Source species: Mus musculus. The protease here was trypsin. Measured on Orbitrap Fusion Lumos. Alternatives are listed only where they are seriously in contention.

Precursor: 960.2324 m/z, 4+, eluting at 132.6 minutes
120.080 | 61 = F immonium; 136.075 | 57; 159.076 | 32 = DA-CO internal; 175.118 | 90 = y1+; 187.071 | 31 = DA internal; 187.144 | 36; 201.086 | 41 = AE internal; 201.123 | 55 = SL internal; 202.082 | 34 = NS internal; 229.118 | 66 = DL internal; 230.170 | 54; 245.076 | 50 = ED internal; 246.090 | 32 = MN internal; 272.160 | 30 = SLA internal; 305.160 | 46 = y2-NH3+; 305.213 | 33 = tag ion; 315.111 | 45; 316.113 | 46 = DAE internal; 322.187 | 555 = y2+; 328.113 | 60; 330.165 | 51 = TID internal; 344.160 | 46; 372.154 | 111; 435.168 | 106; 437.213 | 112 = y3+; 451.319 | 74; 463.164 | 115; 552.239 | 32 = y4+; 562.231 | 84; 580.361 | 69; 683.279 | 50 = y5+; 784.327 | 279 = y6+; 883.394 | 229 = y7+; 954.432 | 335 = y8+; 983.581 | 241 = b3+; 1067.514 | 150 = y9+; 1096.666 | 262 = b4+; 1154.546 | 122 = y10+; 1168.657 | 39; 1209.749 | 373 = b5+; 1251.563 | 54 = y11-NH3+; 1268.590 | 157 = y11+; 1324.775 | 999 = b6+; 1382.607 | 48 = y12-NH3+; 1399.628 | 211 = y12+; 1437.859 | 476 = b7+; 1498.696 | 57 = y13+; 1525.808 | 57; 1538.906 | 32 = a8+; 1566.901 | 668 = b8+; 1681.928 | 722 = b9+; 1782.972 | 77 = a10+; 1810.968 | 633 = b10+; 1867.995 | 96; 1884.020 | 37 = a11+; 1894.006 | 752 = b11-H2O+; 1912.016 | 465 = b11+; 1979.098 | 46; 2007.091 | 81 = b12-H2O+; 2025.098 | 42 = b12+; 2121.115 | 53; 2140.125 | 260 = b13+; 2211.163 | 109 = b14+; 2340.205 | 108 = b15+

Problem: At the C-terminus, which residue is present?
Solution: Arginine (R).

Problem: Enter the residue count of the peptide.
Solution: 28 amino acid residues.

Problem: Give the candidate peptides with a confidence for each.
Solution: [TMTpro]-K[TMTpro]MDLIDLEDETIDAEVMNSLAVTMDDFR (confidence 0.99)

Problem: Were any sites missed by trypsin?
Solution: Uncut after K1; total 1.